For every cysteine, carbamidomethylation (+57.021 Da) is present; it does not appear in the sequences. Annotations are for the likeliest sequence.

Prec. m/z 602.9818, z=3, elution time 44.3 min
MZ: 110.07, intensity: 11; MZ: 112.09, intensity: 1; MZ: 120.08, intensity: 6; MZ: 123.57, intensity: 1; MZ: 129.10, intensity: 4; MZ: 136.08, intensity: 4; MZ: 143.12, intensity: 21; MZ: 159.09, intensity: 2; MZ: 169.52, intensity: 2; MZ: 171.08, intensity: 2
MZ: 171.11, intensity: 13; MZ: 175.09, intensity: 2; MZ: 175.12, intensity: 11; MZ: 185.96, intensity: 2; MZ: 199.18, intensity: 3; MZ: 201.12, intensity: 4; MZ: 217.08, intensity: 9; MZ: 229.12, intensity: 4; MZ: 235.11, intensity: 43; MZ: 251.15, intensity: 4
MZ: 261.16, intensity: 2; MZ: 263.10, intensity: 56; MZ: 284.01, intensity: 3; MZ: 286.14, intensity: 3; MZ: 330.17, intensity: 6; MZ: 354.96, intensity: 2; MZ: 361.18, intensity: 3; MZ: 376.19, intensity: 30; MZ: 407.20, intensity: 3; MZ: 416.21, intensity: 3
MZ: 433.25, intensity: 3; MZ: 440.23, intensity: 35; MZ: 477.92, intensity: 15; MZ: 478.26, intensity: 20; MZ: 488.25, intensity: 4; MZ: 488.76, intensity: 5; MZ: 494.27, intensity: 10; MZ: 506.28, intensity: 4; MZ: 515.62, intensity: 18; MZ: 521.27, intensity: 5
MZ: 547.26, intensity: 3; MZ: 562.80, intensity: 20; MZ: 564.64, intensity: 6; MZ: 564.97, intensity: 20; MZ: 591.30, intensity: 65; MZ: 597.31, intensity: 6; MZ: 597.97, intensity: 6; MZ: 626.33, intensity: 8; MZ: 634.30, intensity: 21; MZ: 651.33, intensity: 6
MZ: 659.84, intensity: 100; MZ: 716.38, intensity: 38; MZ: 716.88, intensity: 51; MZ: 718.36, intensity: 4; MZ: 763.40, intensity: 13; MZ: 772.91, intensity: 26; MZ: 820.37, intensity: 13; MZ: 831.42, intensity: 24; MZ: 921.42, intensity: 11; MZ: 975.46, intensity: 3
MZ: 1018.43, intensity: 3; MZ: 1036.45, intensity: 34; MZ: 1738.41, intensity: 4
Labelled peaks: 175.12 = y1 +R; 506.28 = y4 +PSF; 831.42 = y7 +PPM; 416.21 = y7^2+; 494.27 = y8^2+ +R; 562.80 = y9^2+ +H; 591.30 = y10^2+ +G; 659.84 = y11^2+ +H; 716.38 = y12^2+ +L; 477.92 = y12^3+; 772.91 = y13^2+ +L; 515.62 = y13^3+; 564.64 = y14^3+ +F; 263.10 = b2 +DF; 376.19 = b3 +L; 626.33 = b5 +LH; 488.76 = b8^2+ +GHR; 651.33 = b11^2+ +PPM; 407.20 = y7-H2O^2+; 235.11 = a2; 597.31 = precursor-NH3^3+; 251.15 = internal LH; 261.16 = internal FL; 488.25 = internal HGHR; 110.07 = imm(H); 112.09 = imm(R-NH3); 120.08 = imm(F); 478.26 = y12^3+ 13C; 716.88 = y12^2+ 13C
Best hit: DFLLHGHRPPMPSFR
ID confidence: secure, 99%
Alternative assignments: none close
Mods: none | Monoisotopic mass: 1805.9148 Da | Backbone bonds with an ion: 10 of 14 | Source protein: Adiponectin receptor protein 2 (ADIPOR2, Q86V24) | Position in protein: 119-133 | Taxon: Homo sapiens | Observed mass: 1805.924 Da

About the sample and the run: This one is from Homo sapiens. Tandem mass spectra were obtained by HCD.